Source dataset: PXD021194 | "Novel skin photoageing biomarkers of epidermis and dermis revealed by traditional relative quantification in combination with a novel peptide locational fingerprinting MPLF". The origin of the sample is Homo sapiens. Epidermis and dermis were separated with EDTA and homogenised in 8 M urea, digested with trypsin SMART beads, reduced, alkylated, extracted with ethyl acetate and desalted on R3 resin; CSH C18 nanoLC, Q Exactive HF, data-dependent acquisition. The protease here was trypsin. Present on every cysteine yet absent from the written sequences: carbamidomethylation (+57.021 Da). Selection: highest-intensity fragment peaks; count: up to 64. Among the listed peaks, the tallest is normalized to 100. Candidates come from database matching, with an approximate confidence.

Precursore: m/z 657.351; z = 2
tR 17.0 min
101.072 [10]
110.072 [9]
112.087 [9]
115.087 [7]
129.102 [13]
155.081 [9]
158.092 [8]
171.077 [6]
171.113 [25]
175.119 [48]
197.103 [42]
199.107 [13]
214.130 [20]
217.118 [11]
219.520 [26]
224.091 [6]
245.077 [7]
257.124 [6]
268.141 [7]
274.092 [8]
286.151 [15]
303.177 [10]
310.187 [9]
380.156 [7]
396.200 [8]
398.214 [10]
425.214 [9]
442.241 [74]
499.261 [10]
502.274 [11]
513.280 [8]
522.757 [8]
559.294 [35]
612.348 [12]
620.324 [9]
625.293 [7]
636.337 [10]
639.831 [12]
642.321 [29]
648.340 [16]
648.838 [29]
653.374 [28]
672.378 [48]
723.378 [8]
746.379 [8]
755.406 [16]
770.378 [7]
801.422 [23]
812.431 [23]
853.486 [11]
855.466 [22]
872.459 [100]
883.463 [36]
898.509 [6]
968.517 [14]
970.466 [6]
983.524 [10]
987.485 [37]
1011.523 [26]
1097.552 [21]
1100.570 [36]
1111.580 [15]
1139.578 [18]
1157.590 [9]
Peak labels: y1 175.119; y2 303.177; y4 502.274; y5 559.294; y6 672.378; y7 801.422; y8 872.459; y9 987.485; y10 1100.570; b2 214.130; b4 442.241; b5 513.280; b6 642.321; b7 755.406; b8 812.431; b9 883.463; b10 1011.523; b11 1139.578; y1-NH3 158.092; y2-NH3 286.151; y9-NH3 970.466; y11-NH3++ 620.324; b2-NH3 197.103; b3-NH3 310.187; b4-NH3 425.214; b6-NH3 625.293; a9 855.466; a10 983.524; a11 1111.580; prec-H2O++ 648.340; prec-NH3++ 648.838; internal LG 171.113; internal QQ 257.124; imm Q 101.072; imm R-NH3 112.087
Leading candidate: GRLDAELGAQQR 0.99
Modified residues: none | Chemical formula: C53H92N20O19 | Matched intensity: 73% | Source protein: Synemin (SYNM, O15061) | Organism: Homo sapiens